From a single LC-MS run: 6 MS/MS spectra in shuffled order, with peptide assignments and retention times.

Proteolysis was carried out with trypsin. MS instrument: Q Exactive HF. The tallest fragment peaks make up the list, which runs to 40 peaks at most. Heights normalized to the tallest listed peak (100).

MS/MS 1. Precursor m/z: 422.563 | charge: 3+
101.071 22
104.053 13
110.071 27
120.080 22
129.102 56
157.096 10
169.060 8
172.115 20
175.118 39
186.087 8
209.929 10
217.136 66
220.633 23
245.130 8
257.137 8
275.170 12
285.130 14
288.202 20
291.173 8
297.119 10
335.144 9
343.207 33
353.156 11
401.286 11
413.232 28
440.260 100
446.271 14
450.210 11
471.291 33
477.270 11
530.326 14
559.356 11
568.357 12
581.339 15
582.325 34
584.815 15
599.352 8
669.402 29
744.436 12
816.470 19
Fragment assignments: y1 = 175.118, y3 = 343.207, y4 = 440.260, y4²⁺ = 220.633, y5 = 568.357, y6 = 669.402, y7 = 816.470, y8²⁺ = 477.270, y10²⁺ = 584.815, b4 = 450.210, a2 = 157.096, internal-SQH-H2O = 335.144, internal-SQH = 353.156, immonium Q = 101.071, immonium H = 110.071, immonium F = 120.080
Ranking:
1) PSQHFTKPPAR [near certain, 99%]
tR = 21.8 min

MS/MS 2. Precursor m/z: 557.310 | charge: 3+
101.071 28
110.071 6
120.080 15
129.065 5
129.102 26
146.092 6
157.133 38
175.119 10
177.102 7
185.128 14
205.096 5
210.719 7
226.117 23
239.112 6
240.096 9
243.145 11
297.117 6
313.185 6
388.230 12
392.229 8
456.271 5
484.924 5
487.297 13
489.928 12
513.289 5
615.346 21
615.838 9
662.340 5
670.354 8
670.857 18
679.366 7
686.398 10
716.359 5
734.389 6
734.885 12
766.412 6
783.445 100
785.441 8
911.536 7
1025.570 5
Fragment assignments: y1 = 175.119, y3 = 388.230, y4 = 487.297, y5 = 615.346, y6 = 686.398, y7 = 783.445, y7²⁺ = 392.229, y8 = 911.536, y8²⁺ = 456.271, y9 = 1025.570, y9²⁺ = 513.289, y12²⁺ = 679.366, b2 = 185.128, b3 = 313.185, y7-NH3 = 766.412, y12-NH3²⁺ = 670.857, y13-NH3²⁺ = 734.885, a2 = 157.133, internal-GF-CO = 177.102, internal-GF = 205.096, internal-NK = 243.145, immonium Q = 101.071, immonium F = 120.080
Ranking:
1) ALQQGFNKPAQVVNR [near certain, 99%]
tR = 24.9 min

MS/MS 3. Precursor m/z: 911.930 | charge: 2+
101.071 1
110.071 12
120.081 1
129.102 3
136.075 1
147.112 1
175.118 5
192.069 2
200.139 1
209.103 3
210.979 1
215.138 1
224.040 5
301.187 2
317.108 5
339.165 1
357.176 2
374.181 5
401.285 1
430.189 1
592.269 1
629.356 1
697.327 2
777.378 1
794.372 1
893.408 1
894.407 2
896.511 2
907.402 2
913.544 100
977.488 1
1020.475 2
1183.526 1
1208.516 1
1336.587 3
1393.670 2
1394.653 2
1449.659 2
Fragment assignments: y3 = 374.181, y10 = 1183.526, y10²⁺ = 592.269, y12 = 1393.670, y12²⁺ = 697.327, b3 = 317.108, b4 = 430.189, b7 = 777.378, b9 = 1020.475, b11 = 1208.516, b12 = 1336.587, b13 = 1449.659, immonium Q = 101.071, immonium H = 110.071, immonium F = 120.081
Ranking:
1) SDNLPLHENGMQIHAF [near certain, 99%]
tR = 40.5 min

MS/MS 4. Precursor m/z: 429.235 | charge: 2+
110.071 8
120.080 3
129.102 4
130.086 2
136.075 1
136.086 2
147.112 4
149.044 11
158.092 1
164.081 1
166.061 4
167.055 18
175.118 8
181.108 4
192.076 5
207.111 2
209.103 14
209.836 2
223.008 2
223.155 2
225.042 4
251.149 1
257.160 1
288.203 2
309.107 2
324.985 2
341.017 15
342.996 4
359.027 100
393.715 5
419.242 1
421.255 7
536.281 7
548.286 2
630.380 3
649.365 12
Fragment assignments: y1 = 175.118, y3 = 421.255, y4 = 536.281, y5 = 649.365, y6²⁺ = 393.715, b2 = 209.103, y1-NH3 = 158.092, y2-NH3 = 257.160, a2 = 181.108, immonium H = 110.071, immonium F = 120.080
Ranking:
1) AHIDFVR [near certain, 99%]
tR = 31.3 min

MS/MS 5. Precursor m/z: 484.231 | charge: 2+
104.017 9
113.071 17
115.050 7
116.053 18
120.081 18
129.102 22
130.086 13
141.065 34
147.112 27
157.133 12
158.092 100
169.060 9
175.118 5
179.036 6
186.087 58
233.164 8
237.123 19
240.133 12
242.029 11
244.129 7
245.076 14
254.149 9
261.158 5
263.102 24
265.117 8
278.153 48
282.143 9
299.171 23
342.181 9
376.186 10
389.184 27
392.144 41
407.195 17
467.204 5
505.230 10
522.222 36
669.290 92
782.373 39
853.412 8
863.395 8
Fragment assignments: y1 = 147.112, y2 = 278.153, y3 = 407.195, y4 = 522.222, y5 = 669.290, y6 = 782.373, y7 = 853.412, b2 = 186.087, b3 = 299.171, y1-H2O = 129.102, y1-NH3 = 130.086, y3-H2O = 389.184, b2-NH3 = 169.060, b3-NH3 = 282.143, a2 = 158.092, internal-IF-CO = 233.164, internal-DE = 245.076, internal-IF = 261.158, internal-FD = 263.102, internal-IFD = 376.186, internal-FDE = 392.144, internal-IFDE = 505.230, immonium F = 120.081
Ranking:
1) NAIFDEMK [near certain, 99%]
tR = 52.2 min

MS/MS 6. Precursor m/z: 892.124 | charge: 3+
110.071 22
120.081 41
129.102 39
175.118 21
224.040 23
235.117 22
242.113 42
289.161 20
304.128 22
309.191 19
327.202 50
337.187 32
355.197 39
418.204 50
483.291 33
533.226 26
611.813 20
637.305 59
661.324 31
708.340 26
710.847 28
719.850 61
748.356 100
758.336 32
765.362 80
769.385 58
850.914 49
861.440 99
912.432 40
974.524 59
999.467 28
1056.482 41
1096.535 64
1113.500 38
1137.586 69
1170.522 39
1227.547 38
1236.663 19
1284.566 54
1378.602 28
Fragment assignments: y1 = 175.118, y3 = 289.161, y4 = 418.204, y5 = 533.226, y6 = 661.324, y7 = 748.356, y8 = 861.440, y9 = 974.524, y10 = 1137.586, y11 = 1236.663, y19²⁺ = 1096.535, b3 = 242.113, b4 = 355.197, b5 = 483.291, b11²⁺ = 611.813, b13²⁺ = 719.850, b14²⁺ = 769.385, b15²⁺ = 850.914, b4-H2O = 337.187, b13-H2O²⁺ = 710.847, a4 = 327.202, internal-PH = 235.117, immonium H = 110.071, immonium F = 120.081
Ranking:
1) PGSIKPHTQFESEVYILSKDEGGR [near certain, 99%]
tR = 35.5 min